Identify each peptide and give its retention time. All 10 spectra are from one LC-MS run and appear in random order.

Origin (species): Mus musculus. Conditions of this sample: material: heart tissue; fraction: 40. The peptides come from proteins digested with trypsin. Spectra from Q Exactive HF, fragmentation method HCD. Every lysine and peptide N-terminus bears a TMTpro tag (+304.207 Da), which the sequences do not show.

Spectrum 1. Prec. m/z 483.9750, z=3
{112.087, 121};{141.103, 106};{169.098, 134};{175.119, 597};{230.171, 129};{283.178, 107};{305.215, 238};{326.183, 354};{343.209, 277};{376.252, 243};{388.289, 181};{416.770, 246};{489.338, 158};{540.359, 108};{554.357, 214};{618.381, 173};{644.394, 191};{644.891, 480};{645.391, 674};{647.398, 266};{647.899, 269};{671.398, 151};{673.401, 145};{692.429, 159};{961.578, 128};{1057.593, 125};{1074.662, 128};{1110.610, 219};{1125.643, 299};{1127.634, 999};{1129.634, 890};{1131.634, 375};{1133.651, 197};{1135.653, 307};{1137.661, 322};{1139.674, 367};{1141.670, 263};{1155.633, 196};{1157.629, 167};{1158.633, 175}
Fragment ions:
immonium R-NH3	112.087
y1	175.119
tag ion	305.215
y3-NH3	326.183
y3	343.209
b1	376.252
y5(2+)	416.770
b2	489.338
b5(2+)	554.357
b3	618.381
y6	961.578
y7	1074.662
Best candidate: AIEGKPAR
Reliability: 0.99
Could also be: none found
tR = 18.0 min

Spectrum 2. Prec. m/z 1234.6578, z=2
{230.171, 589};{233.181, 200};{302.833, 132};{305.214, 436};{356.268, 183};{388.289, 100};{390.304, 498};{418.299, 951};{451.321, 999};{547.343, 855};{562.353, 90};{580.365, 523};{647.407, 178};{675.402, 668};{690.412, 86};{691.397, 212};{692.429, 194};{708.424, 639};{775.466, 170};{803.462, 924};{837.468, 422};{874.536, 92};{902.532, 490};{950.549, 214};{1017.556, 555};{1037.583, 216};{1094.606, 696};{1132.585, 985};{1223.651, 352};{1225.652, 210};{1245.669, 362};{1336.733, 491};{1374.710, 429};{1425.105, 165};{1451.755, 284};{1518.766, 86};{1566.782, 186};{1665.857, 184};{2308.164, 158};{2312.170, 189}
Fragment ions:
tag ion	305.214
a1	390.304
b1	418.299
y1	451.321
b2	547.343
y2-H2O	562.353
y2	580.365
a3	647.407
b3	675.402
y3-H2O	690.412
y3-NH3	691.397
y3	708.424
a4	775.466
b4	803.462
y4	837.468
a5	874.536
b5	902.532
y5	950.549
b6	1017.556
y6	1037.583
y7	1094.606
b7	1132.585
y8	1223.651
parent-H2O(2+)	1225.652
b8	1245.669
y9	1336.733
b9	1374.710
y10	1451.755
b11	1518.766
y11	1566.782
y12	1665.857
Best candidate: LEQQVDDLEGSLEQEK
Reliability: 0.99
Could also be: none found
tR = 78.8 min

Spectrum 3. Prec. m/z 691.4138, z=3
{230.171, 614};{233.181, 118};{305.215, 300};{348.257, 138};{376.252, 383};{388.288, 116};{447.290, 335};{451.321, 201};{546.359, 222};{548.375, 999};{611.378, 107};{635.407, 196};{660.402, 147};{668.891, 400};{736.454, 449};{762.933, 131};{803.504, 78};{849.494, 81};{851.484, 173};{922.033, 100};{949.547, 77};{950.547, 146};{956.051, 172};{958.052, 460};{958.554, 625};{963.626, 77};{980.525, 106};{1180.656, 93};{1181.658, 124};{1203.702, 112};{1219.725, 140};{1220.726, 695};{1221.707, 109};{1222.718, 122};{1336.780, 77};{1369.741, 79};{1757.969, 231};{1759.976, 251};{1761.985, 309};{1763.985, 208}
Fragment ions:
tag ion	305.215
a1	348.257
b1	376.252
b2	447.290
y1	451.321
b3	546.359
y2	548.375
b6(2+)	611.378
y3	635.407
b4	660.402
b7(2+)	668.891
y4	736.454
b9(2+)	762.933
y5	851.484
y6	980.525
b7	1336.780
Best candidate: AAVNKEDTSPK
Reliability: 0.99
Could also be: none found
tR = 24.8 min

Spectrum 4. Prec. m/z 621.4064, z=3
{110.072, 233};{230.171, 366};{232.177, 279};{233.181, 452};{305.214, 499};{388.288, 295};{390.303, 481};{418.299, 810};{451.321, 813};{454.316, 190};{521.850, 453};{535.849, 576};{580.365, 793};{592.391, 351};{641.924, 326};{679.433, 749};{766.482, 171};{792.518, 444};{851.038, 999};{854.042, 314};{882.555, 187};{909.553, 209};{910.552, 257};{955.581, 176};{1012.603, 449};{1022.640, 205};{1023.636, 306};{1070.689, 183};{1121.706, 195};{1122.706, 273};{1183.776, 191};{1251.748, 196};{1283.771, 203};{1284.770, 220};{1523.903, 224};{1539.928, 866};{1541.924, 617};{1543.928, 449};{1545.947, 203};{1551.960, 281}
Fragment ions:
tag ion	305.214
a1	390.303
b1	418.299
y1	451.321
b3(2+)	454.316
b4(2+)	535.849
y2	580.365
b5(2+)	592.391
b6(2+)	641.924
y3	679.433
KGYI internal	766.482
y4	792.518
y5	955.581
y6	1012.603
b4	1070.689
b5	1183.776
Best candidate: IKGYIVEK
Reliability: 0.99
Could also be: none found
tR = 54.0 min

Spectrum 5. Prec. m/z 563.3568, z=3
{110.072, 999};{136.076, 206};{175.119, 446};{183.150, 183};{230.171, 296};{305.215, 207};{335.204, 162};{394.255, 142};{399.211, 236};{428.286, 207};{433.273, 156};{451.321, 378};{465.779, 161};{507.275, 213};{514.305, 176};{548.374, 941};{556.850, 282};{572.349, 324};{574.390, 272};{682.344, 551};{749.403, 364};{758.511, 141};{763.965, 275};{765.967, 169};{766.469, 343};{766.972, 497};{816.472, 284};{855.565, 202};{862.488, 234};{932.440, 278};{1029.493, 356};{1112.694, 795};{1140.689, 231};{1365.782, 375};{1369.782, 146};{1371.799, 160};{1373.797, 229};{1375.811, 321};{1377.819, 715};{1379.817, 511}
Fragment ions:
tag ion	305.215
b4-NH3(2+)	335.204
y5(2+)	428.286
b2	433.273
y1	451.321
b6(2+)	465.779
b7(2+)	514.305
y2	548.374
b3-NH3	572.349
y4	758.511
b5-NH3	816.472
y5	855.565
a8	1112.694
b8	1140.689
Best candidate: GARPFPPLPK
Reliability: 0.99
Could also be: none found
tR = 51.8 min

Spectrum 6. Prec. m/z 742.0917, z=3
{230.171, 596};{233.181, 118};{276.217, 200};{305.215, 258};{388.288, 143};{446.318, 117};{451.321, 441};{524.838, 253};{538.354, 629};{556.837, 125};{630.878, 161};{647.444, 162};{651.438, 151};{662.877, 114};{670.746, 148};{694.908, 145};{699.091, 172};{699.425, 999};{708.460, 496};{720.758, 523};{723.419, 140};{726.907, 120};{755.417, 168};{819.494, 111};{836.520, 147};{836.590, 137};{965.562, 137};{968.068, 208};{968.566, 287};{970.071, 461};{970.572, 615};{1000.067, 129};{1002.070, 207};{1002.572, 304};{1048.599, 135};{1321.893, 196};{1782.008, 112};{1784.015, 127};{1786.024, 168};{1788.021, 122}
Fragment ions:
tag ion	305.215
y1	451.321
y2	538.354
b4(2+)	556.837
y3	651.438
y4	708.460
parent-CH4SO(3+)	720.758
y5-NH3	819.494
y5	836.520
y6	965.562
y7-CH4SO	1048.599
Best candidate: M(ox)KVEM(ox)EQGLSK
Reliability: 0.99
Could also be: none found
tR = 29.2 min

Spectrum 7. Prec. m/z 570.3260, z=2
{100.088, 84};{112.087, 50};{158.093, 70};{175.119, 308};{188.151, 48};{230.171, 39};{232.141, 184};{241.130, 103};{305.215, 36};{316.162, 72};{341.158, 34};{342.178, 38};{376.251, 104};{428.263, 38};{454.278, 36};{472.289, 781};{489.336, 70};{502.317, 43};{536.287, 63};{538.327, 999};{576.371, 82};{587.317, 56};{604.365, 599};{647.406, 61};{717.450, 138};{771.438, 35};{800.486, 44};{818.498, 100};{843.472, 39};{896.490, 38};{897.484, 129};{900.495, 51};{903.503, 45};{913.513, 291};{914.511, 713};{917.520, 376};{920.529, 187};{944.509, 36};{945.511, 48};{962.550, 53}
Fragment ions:
immonium R-NH3	112.087
y1-NH3	158.093
y1	175.119
tag ion	305.215
b1	376.251
y4-CH4SO	472.289
b2	489.336
y4	536.287
parent-CH4SO(2+)	538.327
a3	576.371
y5-CH4SO	587.317
b3	604.365
b4	717.450
b5-H2O	800.486
b5	818.498
Best candidate: ALDLTM(ox)R
Reliability: 0.99
Could also be: none found
tR = 41.0 min

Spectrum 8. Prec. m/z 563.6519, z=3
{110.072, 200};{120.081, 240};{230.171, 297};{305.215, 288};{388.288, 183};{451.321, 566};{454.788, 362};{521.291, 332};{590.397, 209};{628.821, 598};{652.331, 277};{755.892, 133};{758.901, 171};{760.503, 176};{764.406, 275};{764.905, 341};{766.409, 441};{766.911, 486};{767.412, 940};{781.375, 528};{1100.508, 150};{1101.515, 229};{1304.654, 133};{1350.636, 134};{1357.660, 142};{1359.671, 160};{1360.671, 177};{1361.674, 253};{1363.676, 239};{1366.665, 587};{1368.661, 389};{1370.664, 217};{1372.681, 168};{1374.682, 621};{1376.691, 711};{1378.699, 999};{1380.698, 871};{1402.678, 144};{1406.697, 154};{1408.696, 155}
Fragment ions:
tag ion	305.215
y1	451.321
y5(2+)	454.788
b2	521.291
y2-NH3	590.397
b3	652.331
y4-NH3	760.503
b4	781.375
Best candidate: SEMEMGLRK
Reliability: 0.99
Could also be: none found
tR = 34.2 min

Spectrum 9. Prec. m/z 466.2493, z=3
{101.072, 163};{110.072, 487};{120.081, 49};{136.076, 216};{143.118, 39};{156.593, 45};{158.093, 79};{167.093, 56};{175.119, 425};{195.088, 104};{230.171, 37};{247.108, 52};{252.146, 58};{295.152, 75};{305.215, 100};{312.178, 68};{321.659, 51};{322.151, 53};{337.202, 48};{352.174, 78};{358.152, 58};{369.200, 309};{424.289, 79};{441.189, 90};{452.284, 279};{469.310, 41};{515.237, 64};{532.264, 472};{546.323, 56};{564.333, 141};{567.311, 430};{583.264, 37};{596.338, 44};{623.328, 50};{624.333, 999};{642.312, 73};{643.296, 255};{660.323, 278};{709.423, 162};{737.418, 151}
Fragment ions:
immonium Q	101.072
immonium H	110.072
immonium F	120.081
immonium Y	136.076
y2(2+)	156.593
y1-NH3	158.093
GH-CO internal	167.093
y1	175.119
GH internal	195.088
y2-NH3	295.152
tag ion	305.215
y2	312.178
y5-NH3(2+)	322.151
y3-NH3	352.174
YGH internal	358.152
y3	369.200
a1	424.289
b1	452.284
y4-NH3	515.237
y4	532.264
b2	567.311
a3	596.338
b3	624.333
y5-NH3	643.296
y5	660.323
a4	709.423
b4	737.418
Best candidate: FDGLQYGHR
Reliability: 0.99
Could also be: none found
tR = 30.5 min

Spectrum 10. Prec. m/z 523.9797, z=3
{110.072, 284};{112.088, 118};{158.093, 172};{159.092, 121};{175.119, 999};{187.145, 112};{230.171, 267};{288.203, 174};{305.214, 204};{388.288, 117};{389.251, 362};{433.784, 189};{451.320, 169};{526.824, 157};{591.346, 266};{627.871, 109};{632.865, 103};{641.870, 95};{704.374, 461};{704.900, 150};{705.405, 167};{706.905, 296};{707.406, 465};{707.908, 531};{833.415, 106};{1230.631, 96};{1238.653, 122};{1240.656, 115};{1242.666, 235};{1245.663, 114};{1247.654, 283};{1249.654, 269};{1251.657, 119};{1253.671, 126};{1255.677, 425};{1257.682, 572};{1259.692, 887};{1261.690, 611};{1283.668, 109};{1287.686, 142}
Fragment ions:
immonium R-NH3	112.088
y1-NH3	158.093
immonium W	159.092
y1	175.119
y2	288.203
tag ion	305.214
y3	389.251
b2(2+)	433.784
b3(2+)	526.824
b4(2+)	591.346
b5-H2O(2+)	632.865
b5(2+)	641.870
y5	704.374
y6	833.415
Best candidate: KEWETIR
Reliability: 0.99
Could also be: none found
tR = 33.0 min